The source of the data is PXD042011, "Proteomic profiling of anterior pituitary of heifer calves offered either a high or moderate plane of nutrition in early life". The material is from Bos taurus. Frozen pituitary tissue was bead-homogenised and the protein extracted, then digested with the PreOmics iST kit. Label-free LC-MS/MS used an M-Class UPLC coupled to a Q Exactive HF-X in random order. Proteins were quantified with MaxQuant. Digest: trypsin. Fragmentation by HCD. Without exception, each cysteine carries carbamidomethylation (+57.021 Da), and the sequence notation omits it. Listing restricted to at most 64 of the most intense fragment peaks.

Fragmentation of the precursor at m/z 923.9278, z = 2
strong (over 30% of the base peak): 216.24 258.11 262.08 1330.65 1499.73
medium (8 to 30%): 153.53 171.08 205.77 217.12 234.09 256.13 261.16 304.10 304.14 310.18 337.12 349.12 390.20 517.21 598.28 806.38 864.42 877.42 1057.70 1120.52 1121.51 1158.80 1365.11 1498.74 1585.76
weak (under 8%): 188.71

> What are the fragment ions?
ion	m/z
y2 +NK	261.16
y3 +E	390.20
y7	806.38
y8 +A	877.42
y10 +NE	1120.52
y12 +PL	1330.65
y14 +PA	1498.74
y15 +S	1585.76
b2 +TC	262.08
b3 +S	349.12
b5 +PA	517.21
a2	234.09
SPA internal	256.13

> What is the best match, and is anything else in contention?
* TCSPAPLNEASTDLENK 0.99

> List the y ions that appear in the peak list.
y2, y3, y7, y8, y10, y12, y14 and y15.

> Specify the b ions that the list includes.
b2, b3 and b5.

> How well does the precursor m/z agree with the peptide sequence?
The calculated value is m/z 923.9280, and the resulting error is -0.2 ppm.

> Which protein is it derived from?
E3 ubiquitin/ISG15 ligase TRIM25 (TRIM25, A6QLA8), residues 186 to 202.